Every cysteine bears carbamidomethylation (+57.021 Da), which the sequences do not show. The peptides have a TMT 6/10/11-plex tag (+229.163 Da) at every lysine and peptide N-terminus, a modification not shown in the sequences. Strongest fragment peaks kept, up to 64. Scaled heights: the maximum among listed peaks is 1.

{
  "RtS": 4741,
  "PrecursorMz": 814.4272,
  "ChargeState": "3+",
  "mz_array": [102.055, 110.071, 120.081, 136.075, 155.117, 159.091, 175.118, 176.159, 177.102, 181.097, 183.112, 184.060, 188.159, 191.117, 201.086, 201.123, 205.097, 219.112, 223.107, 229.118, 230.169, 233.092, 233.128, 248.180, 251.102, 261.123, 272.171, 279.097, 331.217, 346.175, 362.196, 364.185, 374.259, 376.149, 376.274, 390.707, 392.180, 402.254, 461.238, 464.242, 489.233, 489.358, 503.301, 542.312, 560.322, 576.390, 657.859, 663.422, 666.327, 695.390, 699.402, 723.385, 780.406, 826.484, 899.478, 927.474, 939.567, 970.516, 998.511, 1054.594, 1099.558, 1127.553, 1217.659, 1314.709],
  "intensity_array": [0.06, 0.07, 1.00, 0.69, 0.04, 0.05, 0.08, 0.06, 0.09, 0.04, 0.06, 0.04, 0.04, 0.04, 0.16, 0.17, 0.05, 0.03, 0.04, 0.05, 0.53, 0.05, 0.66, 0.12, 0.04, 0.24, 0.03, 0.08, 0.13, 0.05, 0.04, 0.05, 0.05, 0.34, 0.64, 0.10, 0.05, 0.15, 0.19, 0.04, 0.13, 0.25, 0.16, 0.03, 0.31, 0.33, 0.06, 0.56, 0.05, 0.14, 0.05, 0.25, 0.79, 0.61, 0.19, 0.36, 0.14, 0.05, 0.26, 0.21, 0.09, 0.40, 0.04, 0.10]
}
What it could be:
  TATGYGFAEPYN[Deamidated]LYSSLK - 99%
Chemical formula: C108[13C]8H171N21[15N]2O34; Error: +1.2 ppm; Intensity explained: 91%; Bond coverage: 17 of 17; Protein match: Phosphatidylinositol 3-kinase regulatory subunit alpha (Pik3r1, P26450); Residues: 675-692; Taxon: Mus musculus; Precursor neutral mass: 2440.260 Da
Annotation:
ion	m/z
E immonium	102.055
F immonium	120.081
Y immonium	136.075
int GF-CO	177.102
int SL-H2O	183.112
int FA-CO	191.117
int AE	201.086
int SL	201.123
int GF	205.097
int FA	219.112
int YS-CO	223.107
int N[Deamidated]L	229.118
cleaved tag	230.169
int YS-H2O	233.092
int PY-CO	233.128
int YS	251.102
int PY	261.123
int YN[Deamidated]	279.097
b1+	331.217
int LYS-H2O	346.175
int LYS	364.185
a2+	374.259
int PYN[Deamidated]	376.149
y1+	376.274
int YN[Deamidated]L	392.180
b2+	402.254
int PYN[Deamidated]L	489.233
y2+	489.358
b3+	503.301
b4-H2O+	542.312
b4+	560.322
y3+	576.390
y9++	657.859
y4+	663.422
a5+	695.390
b5+	723.385
b6+	780.406
y5+	826.484
a7+	899.478
b7+	927.474
y6+	939.567
a8+	970.516
b8+	998.511
y7+	1054.594
a9+	1099.558
b9+	1127.553
y8+	1217.659
y9+	1314.709

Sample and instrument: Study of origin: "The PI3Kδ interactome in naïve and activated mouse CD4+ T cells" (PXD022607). Sample: Mus musculus. Recorded for this sample: material: CD4+ T cell blasts; extract: streptavidin affinity purification; mixed: p110δ-AviTag vs control pull-down, unstimulated vs TCR-stimulated. The proteins were cleaved with trypsin. Precursors were fragmented using HCD; instrument: Q Exactive Plus.